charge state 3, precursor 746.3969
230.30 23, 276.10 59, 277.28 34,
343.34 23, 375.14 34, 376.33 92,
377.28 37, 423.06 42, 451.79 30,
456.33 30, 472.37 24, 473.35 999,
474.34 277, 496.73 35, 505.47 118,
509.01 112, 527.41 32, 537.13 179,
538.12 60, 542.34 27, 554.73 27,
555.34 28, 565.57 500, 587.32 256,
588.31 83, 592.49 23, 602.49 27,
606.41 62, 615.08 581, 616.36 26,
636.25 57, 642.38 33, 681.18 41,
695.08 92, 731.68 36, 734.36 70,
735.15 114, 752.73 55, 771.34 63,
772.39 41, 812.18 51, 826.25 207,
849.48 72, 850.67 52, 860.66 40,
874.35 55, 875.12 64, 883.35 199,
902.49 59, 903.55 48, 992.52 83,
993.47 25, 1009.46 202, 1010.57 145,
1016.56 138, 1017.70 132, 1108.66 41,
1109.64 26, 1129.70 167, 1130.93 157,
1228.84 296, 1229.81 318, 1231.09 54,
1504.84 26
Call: (+229.16)-LLADEMNLVC(+57.02)DFNPK(+229.16)
Confidence in the match: confident
Calculated monoisotopic mass: 2236.1638 Da | Share of listed intensity explained: 71% | Protein: Glutamine synthetase (PAPYR_6825, A0ABQ8UJ02) | Position in protein: 218-232 | Observed mass: 2236.169 Da
Fragment matches:
b1	343.34
y1	376.33
y2	473.35
y2 M+1	474.34
y6++	505.47
b7++	509.01
b3	527.41
y7++	554.73
b8++	565.57
y3	587.32
y3 M+1	588.31
b9++	615.08
b4	642.38
b10++	695.08
y4	734.36
b5	771.34
b5 M+1	772.39
b12++	826.25
y5	849.48
b13++	883.35
b6	902.49
y6-NH3	992.52
y6-NH3 M+1	993.47
y6	1009.46
y6 M+1	1010.57
b7	1016.56
y7	1108.66
y7 M+1	1109.64
b8	1129.70
b9	1228.84

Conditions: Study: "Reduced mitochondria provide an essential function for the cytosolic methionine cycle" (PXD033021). The sample analysed here came from Paratrimastix pyriformis. Sample details: material: cells; tmt channels: differential centrifugation subcellular fractions (LOPIT). Peptides were generated by digestion with trypsin. The spectra come from Orbitrap Fusion, and fragmentation was by CID. The fragment scans are low resolution (about ±0.5 m/z).